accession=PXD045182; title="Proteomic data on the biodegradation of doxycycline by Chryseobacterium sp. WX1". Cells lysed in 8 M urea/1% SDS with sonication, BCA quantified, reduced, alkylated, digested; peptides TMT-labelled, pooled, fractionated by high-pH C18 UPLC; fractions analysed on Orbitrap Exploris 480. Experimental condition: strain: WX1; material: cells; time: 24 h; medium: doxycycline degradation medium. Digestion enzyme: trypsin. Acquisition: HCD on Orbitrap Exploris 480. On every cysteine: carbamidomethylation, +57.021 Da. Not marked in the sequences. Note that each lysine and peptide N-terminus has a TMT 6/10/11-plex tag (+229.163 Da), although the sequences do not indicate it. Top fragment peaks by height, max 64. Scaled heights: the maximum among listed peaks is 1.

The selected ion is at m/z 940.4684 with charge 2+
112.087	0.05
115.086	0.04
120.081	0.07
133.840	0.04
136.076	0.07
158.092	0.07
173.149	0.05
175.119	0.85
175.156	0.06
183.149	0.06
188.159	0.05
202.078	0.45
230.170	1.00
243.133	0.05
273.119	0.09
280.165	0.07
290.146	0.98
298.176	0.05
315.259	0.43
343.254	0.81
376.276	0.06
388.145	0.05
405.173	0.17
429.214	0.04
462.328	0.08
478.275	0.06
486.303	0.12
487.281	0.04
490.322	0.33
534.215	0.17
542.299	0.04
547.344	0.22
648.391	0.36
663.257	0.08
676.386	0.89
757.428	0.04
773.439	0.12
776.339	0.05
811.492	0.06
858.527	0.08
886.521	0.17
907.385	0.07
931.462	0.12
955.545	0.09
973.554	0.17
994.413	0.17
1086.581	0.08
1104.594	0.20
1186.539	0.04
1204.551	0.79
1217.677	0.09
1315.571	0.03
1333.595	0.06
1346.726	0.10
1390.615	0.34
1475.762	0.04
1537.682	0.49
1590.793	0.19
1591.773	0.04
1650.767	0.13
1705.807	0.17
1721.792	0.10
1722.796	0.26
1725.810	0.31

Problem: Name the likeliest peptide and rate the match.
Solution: LFGEPISMIEEDDR - 99%

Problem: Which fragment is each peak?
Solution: {"112.087": "imm R-NH3", "120.081": "imm F", "158.092": "y1-NH3", "175.119": "y1", "230.170": "whole tag", "243.133": "IE internal", "273.119": "y2-NH3", "280.165": "PIS-H2O internal", "290.146": "y2", "298.176": "PIS internal", "315.259": "a1", "343.254": "b1", "388.145": "y3-NH3", "405.173": "y3", "429.214": "PISM internal", "462.328": "a2", "490.322": "b2", "534.215": "y4", "542.299": "PISMI internal", "547.344": "b3", "648.391": "a4", "663.257": "y5", "676.386": "b4", "773.439": "b5", "776.339": "y6", "858.527": "a6", "886.521": "b6", "907.385": "y7", "931.462": "prec-H2O++", "955.545": "b7-H2O", "973.554": "b7", "994.413": "y8", "1086.581": "b8-H2O", "1104.594": "b8", "1186.539": "y10-H2O", "1204.551": "y10", "1217.677": "b9", "1315.571": "y11-H2O", "1333.595": "y11", "1346.726": "b10", "1390.615": "y12", "1475.762": "b11", "1537.682": "y13", "1590.793": "b12", "1705.807": "b13"}

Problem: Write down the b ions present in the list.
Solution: b1, b2, b3, b4, b5, b6, b7, b8, b9, b10, b11, b12 and b13.

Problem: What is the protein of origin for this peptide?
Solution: AadS family aminoglycoside 6-adenylyltransferase (aadS, A0A411DPX6, Chryseobacterium indologenes), residues 64 to 77.

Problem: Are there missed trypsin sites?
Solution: There are none.